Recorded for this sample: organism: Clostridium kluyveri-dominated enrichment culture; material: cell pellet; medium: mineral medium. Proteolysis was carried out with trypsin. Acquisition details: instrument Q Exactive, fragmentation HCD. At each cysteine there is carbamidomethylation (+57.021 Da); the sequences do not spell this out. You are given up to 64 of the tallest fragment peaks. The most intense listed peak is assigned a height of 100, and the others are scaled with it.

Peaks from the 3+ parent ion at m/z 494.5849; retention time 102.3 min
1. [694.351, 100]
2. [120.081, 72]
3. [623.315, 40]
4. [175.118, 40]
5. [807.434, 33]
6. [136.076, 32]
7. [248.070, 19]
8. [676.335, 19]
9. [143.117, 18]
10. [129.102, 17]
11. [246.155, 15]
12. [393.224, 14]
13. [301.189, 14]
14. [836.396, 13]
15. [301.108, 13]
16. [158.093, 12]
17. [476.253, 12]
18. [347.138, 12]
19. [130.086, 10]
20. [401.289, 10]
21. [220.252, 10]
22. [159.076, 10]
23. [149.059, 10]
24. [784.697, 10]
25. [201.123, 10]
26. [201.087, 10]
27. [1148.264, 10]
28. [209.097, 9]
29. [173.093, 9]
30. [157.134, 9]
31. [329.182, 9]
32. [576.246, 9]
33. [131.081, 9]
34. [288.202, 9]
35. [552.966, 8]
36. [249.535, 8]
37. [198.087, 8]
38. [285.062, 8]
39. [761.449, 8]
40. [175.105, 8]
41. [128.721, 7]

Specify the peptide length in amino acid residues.
Residue count: 14.

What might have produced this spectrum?
ASGISCVIAETFAR
Confidence: firm, 99%
Not ruled out: none close

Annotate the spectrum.
175.118 = y1, 246.155 = y2, 393.224 = y3, 623.315 = y5, 694.351 = y6, 807.434 = y7, 159.076 = b2, 329.182 = b4, 576.246 = b6, 158.093 = y1-NH3, 676.335 = y6-H2O, 198.087 = b3-H2O, 131.081 = a2, 301.189 = a4, 173.093 = int(AE-CO), 201.087 = int(AE), 201.123 = int(IS), 248.070 = int(SC), 347.138 = int(SCV), 120.081 = imm(F)

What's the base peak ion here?
The signal at m/z 694.351 is annotated y6: the last 6 residues (AETFAR), charge 1+.

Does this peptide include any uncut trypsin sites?
No.